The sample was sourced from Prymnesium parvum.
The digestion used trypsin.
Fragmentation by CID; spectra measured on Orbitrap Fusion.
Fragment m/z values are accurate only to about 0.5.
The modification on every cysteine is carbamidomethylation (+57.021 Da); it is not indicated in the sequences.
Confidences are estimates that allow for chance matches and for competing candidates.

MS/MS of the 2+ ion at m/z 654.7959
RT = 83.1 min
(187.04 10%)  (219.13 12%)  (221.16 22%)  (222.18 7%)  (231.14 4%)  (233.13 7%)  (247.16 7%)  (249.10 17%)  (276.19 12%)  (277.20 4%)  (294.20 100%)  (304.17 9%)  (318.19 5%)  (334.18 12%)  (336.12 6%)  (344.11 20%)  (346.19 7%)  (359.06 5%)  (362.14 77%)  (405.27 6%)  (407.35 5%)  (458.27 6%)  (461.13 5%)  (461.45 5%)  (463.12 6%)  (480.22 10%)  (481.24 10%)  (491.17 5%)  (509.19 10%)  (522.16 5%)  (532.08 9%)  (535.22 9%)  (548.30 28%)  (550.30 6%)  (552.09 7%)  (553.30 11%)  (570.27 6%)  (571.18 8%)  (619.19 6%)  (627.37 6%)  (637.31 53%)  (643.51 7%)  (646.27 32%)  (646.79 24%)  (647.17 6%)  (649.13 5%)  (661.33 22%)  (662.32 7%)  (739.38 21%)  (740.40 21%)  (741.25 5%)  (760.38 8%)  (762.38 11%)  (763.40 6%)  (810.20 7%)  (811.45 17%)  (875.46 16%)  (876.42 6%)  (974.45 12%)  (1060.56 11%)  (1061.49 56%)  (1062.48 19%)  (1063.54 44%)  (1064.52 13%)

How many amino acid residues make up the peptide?
Its length is 11 residues.

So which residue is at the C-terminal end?
The residue is lysine (K).

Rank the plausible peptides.
1. TFSYAGFEQMK (99%)

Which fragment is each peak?
y4 535.22, y6 739.38, y9 1060.56, b2 249.10, b3 336.12, b5 570.27, b6 627.37, b2-H2O 231.14, b3-H2O 318.19, a2 221.16, a8 875.46

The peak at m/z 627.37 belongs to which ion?
m/z 627.37 is identified as b6, representing the first 6 residues (TFSYAG), charge 1+.

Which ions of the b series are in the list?
b2, b3, b5 and b6.